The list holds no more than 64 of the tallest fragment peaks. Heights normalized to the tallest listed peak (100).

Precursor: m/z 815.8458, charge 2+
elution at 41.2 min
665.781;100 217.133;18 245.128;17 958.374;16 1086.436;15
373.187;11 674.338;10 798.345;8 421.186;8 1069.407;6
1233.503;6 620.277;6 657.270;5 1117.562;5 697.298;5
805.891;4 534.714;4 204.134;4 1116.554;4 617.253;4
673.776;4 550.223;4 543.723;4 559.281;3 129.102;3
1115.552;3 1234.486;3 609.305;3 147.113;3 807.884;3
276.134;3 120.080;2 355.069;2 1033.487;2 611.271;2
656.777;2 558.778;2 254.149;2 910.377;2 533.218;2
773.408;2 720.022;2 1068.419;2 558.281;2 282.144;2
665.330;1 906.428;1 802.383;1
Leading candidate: [+43.0058]-EKPFQC[+57.0215]TFEGC[+57.0215]GK - high
Molecular formula: C69H103N19O23S2; Calculated mass: 1629.6916 Da; Precursor error: -8.9 ppm; Measured neutral mass: 1629.677 Da; Residues whose order the peaks leave open: E1-K2, F8-E9, G10-C11
Interpreted peaks: 147.113 is y1 +K; 204.134 is y2 +G; 421.186 is y4 +GC[+57.0215]; 697.298 is y6 +FE; 798.345 is y7 +T; 958.374 is y8 +C[+57.0215]; 1086.436 is y9 +Q; 543.723 is y9^2; 1233.503 is y10 +F; 617.253 is y10^2; 665.781 is y11^2 +P; 129.102 is y1-18; 1068.419 is y9-18; 1069.407 is y9-17; 534.714 is y9-18^2; 656.777 is y11-18^2; 657.270 is y11-17^2; 217.133 is PF-28 internal; 245.128 is PF internal; 276.134 is FQ internal; 373.187 is PFQ internal; 533.218 is PFQC[+57.0215] internal; 120.080 is imm. F

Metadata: Source organism: Homo sapiens. Recorded for this sample: strain: U2OS; treatment: hydroxyurea; time: 24 h; extract: His10-SUMO-2 conjugate purification (denaturing). MS/MS fragmentation: HCD.